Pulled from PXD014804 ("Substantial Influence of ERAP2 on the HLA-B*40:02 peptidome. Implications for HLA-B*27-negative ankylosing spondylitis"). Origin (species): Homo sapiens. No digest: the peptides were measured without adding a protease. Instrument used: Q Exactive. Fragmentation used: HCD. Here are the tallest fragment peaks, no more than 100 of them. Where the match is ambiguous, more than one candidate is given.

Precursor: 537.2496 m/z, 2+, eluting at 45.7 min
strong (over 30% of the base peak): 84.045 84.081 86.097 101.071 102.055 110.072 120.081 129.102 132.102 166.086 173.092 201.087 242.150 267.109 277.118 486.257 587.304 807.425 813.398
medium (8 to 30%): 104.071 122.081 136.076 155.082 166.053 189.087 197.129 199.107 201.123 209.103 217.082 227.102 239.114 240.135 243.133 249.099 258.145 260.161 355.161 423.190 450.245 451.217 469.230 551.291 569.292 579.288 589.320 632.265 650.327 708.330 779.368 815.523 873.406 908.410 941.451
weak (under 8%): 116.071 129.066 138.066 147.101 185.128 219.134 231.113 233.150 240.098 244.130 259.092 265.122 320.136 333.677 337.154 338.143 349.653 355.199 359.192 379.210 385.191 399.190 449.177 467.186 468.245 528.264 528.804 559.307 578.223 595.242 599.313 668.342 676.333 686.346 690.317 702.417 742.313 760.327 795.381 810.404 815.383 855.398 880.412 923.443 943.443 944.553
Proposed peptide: AEIQHAEEF, 99%
Chemical formula: C47H68N12O17
Calculated mass: 1072.4825 Da
Error: +2.0 ppm
Neutral mass: 1072.485 Da
Fragment annotation:
166.086,y1
632.265,y5
760.327,y6
873.406,y7
201.087,b2
579.288,b5
650.327,b6
779.368,b7
908.410,b8
277.118,y2-H2O
742.313,y6-H2O
855.398,y7-H2O
173.092,a2
551.291,a5
880.412,a8
320.136,int(HAE-H2O)
338.143,int(HAE)
379.210,int(IQH)
450.245,int(IQHA)
467.186,int(HAEE)
84.045,imm(E-H2O)
86.097,imm(L/I)
101.071,imm(Q)
102.055,imm(E)
110.072,imm(H)
120.081,imm(F)
Probably mixed in: KEEVTPEQL (2+, m/z 536.78): y1 132.102, b2 258.145, y2 260.161, b4 486.257, b5 587.304, b7 813.398, b8 941.451